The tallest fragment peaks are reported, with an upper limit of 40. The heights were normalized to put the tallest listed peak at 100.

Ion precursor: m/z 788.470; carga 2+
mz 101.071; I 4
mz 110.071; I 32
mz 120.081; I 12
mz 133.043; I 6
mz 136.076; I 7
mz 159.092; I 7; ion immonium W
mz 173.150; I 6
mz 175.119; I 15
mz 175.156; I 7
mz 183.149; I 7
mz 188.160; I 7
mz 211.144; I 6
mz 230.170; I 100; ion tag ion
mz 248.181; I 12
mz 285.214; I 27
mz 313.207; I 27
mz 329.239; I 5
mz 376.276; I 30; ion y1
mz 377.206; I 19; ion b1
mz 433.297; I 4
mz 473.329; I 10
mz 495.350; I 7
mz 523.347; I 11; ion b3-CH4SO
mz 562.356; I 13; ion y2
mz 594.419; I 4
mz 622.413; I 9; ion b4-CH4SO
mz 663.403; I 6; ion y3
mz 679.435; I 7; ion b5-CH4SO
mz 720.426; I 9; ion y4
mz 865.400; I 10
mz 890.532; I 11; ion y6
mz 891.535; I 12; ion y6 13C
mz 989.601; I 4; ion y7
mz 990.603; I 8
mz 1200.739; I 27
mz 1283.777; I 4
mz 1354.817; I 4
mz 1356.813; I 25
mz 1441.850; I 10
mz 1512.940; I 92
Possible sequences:
#1 [+229.1629]-M[+15.9949]PIVGLGTWK[+229.1629] | 99%
Mods: a TMT 6/10/11-plex tag on the N-terminus, oxidation on M1 and a TMT 6/10/11-plex tag on K10 | Bond coverage: 7 of 9 | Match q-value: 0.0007 | From protein: Aldo-keto reductase family 1 member B10 (AKR1B10, O60218) | Protein positions: 13-22 | Precursor neutral mass: 1574.925 Da

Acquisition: The sample is from Homo sapiens. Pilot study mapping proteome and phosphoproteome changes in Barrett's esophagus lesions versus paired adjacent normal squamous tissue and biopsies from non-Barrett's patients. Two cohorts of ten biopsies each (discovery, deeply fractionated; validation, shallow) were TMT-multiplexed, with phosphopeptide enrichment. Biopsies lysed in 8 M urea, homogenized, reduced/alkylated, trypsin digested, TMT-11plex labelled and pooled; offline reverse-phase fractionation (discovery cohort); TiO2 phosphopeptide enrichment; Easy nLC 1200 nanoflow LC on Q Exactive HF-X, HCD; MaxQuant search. Conditions of this sample: material: esophageal biopsy; multiplexed: Barrett's esophagus, paired adjacent normal and non-Barrett's control biopsies. The proteins underwent trypsin digestion. Instrument | Q Exactive HF-X. Fragment peaks have been charge-reduced to 1+ wherever their charge could be determined.